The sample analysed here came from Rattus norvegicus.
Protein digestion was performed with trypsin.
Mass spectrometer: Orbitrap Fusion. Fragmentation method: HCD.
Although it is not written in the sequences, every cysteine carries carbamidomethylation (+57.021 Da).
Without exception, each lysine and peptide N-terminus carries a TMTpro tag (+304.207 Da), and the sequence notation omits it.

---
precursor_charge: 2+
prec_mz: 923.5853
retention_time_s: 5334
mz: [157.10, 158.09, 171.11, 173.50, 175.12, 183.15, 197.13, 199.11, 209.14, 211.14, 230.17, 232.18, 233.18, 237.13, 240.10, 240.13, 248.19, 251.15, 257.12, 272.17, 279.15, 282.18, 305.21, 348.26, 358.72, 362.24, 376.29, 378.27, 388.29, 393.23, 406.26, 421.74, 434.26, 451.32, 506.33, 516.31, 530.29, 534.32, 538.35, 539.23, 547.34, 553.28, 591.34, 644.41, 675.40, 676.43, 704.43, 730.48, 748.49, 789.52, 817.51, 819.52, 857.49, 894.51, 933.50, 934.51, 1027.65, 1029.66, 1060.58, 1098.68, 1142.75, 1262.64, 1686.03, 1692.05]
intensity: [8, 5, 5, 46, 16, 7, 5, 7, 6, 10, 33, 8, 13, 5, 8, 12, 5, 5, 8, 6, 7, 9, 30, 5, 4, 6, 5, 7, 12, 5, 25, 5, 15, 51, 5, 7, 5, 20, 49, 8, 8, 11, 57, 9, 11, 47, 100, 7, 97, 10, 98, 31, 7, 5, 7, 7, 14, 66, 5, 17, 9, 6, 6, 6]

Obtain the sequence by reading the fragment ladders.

The precursor m/z of 923.5853 at charge 2+ translates to a neutral mass of 1845.156 Da.

From the C-terminus, the y series, with water plus one proton (19.018) as its origin:
y1 451.32: +432.30 = K(+304.21)
y2 538.35: +87.03 = S
y4 748.49: +210.14 = a gap (could be L/I + P, in either order)
y5 819.52: +71.03 = A
y7 1029.66: +210.14 = a gap (could be L/I + P, in either order)
y8 1142.75: +113.09 = L/I
Taking the last y ion from MH+ leaves 703.41 = a stretch of undetermined residues

The b series is read from the N-terminus and starts from a proton (1.007):
b1 406.26: +405.25 = T with the terminal +304.21
b2 534.32: +128.06 = Q
b3 591.34: +57.02 = G
b4 704.43: +113.09 = L/I
b5 817.51: +113.08 = L/I
b7 1027.65: +210.14 = a gap (could be L/I + P, in either order)
b8 1098.68: +71.03 = A

Sequence with mass gaps: TQGLL[gap 210.14]A[gap 210.14]SK. Any L could be I.

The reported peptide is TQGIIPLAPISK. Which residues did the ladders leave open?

PL accounts for the 210.14 gap (calc. 210.137).
PI accounts for the 210.14 gap (calc. 210.137).
Total: 1845.158 Da calculated, 1845.156 Da from the precursor.

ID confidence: high, 99%
What each peak is: y1 +K (451.32), y2 +S (538.35), y4 +PI (748.49), y5 +A (819.52), y7 +PL (1029.66), y8 +I (1142.75), b1 +T (406.26), b2 +Q (534.32), b3 +G (591.34), b4 +I (704.43), b5 +I (817.51), b7 +PL (1027.65), b8 +A (1098.68), y4-H2O (730.48), b2-H2O (516.31), a1 (378.27), a2 (506.33), a4 (676.43), a5 (789.52), internal-GI (171.11), internal-IP-CO (183.15), internal-IP (211.14), internal-PLA (282.18), tag ion (305.21)